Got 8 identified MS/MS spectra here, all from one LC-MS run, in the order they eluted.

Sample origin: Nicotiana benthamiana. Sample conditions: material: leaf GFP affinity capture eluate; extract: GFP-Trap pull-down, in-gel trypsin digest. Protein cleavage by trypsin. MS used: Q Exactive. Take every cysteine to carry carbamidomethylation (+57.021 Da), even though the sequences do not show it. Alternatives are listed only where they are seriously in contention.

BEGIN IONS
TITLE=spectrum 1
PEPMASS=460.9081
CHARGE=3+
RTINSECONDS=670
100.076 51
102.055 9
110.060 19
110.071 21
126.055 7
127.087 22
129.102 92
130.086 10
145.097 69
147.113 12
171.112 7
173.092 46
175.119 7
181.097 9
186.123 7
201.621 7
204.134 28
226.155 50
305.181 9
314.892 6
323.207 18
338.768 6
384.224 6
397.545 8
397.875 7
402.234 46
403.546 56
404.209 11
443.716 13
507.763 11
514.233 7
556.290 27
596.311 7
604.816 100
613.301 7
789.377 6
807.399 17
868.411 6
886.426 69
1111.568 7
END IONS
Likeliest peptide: ATPPKPSGNEPTGK (very high)
Calculated mass: 1379.7045 Da | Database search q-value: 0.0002 | Neutral mass: 1379.702 Da
Fragment ions: 102.055: immonium E, 129.102: y1-H2O, 130.086: y1-NH3, 145.097: a2, 147.113: y1, 173.092: b2, 186.123: y2-H2O, 201.621: y4++, 204.134: y2, 226.155: int. PK, 305.181: y3, 323.207: int. PPK, 384.224: y4-H2O, 402.234: y4, 403.546: y12+++, 443.716: y9++, 507.763: y10++, 556.290: y11++, 604.816: y12++, 789.377: y8, 868.411: y9-H2O, 886.426: y9, 1111.568: y11

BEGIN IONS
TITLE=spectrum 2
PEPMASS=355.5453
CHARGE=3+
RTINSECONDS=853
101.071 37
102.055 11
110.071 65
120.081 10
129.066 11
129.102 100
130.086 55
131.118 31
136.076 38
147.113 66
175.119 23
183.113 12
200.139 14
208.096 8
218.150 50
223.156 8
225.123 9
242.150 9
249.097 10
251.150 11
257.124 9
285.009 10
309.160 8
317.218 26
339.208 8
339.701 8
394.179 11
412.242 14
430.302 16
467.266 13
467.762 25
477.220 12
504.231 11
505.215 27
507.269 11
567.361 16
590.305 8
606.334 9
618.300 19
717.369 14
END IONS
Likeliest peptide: IQGAQHIVAK (very high)
Calculated mass: 1063.6138 Da | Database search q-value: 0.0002 | Neutral mass: 1063.614 Da
Fragment ions: 101.071: immonium Q, 110.071: immonium H, 129.066: int. GA, 129.102: y1-H2O, 130.086: y1-NH3, 147.113: y1, 200.139: y2-H2O, 218.150: y2, 223.156: int. HI-CO, 225.123: b2-NH3, 242.150: b2, 251.150: int. HI, 257.124: int. QGA, 309.160: b6-H2O++, 317.218: y3, 339.701: y6-NH3++, 412.242: y8++, 430.302: y4, 467.762: y9-NH3++, 567.361: y5, 618.300: b6-NH3

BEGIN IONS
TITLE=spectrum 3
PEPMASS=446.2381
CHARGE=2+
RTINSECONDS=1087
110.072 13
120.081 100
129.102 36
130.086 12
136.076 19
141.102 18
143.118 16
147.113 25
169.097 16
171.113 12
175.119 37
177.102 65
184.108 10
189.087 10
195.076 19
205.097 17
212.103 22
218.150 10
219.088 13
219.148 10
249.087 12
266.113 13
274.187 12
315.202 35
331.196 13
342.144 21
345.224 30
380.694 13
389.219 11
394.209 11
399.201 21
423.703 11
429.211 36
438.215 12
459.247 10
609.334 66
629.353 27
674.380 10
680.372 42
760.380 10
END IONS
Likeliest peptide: NPAYTAVR (very high)
Calculated mass: 890.4610 Da | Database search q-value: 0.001 | Neutral mass: 890.462 Da
Fragment ions: 136.076: immonium Y, 175.119: y1, 184.108: a2, 195.076: b2-NH3, 212.103: b2, 266.113: b3-NH3, 274.187: y2, 345.224: y3, 389.219: y7++, 609.334: y5, 680.372: y6

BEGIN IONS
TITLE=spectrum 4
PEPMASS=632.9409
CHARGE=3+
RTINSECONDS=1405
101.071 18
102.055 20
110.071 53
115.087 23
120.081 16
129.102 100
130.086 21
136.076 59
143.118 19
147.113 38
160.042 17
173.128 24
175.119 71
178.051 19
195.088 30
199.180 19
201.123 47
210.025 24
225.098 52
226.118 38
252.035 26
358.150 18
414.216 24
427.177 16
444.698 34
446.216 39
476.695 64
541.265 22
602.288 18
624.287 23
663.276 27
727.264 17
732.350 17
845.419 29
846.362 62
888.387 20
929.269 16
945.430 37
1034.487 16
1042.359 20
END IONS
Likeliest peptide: SLYHTEDVPQEM[Oxidation]M[Oxidation]ER (high)
Calculated mass: 1895.8030 Da | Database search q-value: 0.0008 | Neutral mass: 1895.801 Da
Fragment ions: 101.071: immonium Q, 102.055: immonium E, 110.071: immonium H, 136.076: immonium Y, 173.128: a2, 175.119: y1, 201.123: b2, 414.216: int. LYH, 444.698: y7-CH4SO++, 476.695: y7++, 602.288: b5, 663.276: y5-CH4SO, 846.362: b7, 888.387: y7-CH4SO, 945.430: b8

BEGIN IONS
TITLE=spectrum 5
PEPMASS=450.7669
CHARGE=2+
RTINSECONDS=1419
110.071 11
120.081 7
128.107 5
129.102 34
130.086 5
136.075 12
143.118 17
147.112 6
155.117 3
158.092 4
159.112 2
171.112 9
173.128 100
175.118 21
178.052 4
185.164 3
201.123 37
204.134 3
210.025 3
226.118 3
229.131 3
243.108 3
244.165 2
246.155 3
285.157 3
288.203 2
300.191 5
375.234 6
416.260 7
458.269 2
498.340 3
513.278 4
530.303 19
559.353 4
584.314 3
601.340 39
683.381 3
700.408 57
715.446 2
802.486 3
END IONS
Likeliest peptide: SIVANGLAR (very high)
Calculated mass: 899.5189 Da | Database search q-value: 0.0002 | Neutral mass: 899.519 Da
Fragment ions: 143.118: int. VA-CO, 158.092: y1-NH3, 171.112: int. VA, 173.128: a2, 175.118: y1, 201.123: b2, 229.131: y2-NH3, 243.108: int. ANG, 246.155: y2, 285.157: int. VAN, 300.191: b3, 416.260: y4, 513.278: y5-NH3, 530.303: y5, 584.314: y6-NH3, 601.340: y6, 683.381: y7-NH3, 700.408: y7

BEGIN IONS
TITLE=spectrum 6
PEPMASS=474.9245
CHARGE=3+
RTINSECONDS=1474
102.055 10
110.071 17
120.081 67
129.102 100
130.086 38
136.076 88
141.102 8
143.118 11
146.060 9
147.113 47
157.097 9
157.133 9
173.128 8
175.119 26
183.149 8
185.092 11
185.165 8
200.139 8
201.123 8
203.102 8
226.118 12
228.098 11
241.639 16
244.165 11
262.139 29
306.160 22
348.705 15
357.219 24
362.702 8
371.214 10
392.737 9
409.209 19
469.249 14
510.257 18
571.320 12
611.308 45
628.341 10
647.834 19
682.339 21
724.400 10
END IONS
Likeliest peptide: KVRDELATTFDK (very high)
Calculated mass: 1421.7514 Da | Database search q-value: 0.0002 | Neutral mass: 1421.752 Da
Fragment ions: 102.055: immonium E, 120.081: immonium F, 129.102: y1-H2O, 130.086: y1-NH3, 147.113: y1, 185.092: int. TT-H2O, 203.102: int. TT, 241.639: b4-NH3++, 262.139: y2, 306.160: y5++, 362.702: b6-NH3++, 371.214: b6++, 409.209: y3, 469.249: precursor-NH3+++, 510.257: y4, 611.308: y5, 628.341: b5, 647.834: y11++, 682.339: y6, 724.400: b6-NH3

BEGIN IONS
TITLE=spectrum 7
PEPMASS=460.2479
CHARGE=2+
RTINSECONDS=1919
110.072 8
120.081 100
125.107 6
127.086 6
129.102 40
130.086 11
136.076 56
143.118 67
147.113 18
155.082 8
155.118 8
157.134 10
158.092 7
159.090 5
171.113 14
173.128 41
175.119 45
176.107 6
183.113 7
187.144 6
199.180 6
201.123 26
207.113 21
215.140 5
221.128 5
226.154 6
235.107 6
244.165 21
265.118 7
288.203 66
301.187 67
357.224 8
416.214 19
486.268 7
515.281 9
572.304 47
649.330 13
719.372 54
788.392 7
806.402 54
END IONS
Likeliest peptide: LSFGVDGPK (very high)
Calculated mass: 918.4811 Da | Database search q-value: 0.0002 | Neutral mass: 918.481 Da
Fragment ions: 120.081: immonium F, 127.086: int. GP-CO, 129.102: y1-H2O, 130.086: y1-NH3, 147.113: y1, 155.082: int. GP, 173.128: a2, 183.113: b2-H2O, 201.123: b2, 207.113: int. SF-CO, 226.154: y2-H2O, 235.107: int. SF, 244.165: y2, 301.187: y3, 416.214: y4, 486.268: b5-H2O, 515.281: y5, 572.304: y6, 719.372: y7, 788.392: y8-H2O, 806.402: y8

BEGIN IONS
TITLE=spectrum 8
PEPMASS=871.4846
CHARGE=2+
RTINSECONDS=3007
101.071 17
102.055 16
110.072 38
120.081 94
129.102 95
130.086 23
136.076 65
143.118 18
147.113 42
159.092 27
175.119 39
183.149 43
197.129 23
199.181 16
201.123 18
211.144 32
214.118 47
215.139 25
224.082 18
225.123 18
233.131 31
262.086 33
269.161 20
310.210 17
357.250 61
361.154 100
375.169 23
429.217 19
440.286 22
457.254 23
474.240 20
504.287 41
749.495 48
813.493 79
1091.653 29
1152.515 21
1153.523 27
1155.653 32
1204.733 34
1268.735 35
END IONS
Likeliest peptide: VNM[Oxidation]ILDNLPLVM[Oxidation]PIK (very high)
Calculated mass: 1740.9518 Da | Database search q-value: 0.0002 | Neutral mass: 1740.955 Da
Fragment ions: 129.102: y1-H2O, 130.086: y1-NH3, 147.113: y1, 214.118: b2, 357.250: y3, 361.154: b3, 375.169: int. NM[Oxidation]I, 440.286: y4-CH4SO, 474.240: b4, 504.287: y4, 749.495: y7-CH4SO, 813.493: y7, 1091.653: y10-CH4SO, 1155.653: y10, 1204.733: y11-CH4SO, 1268.735: y11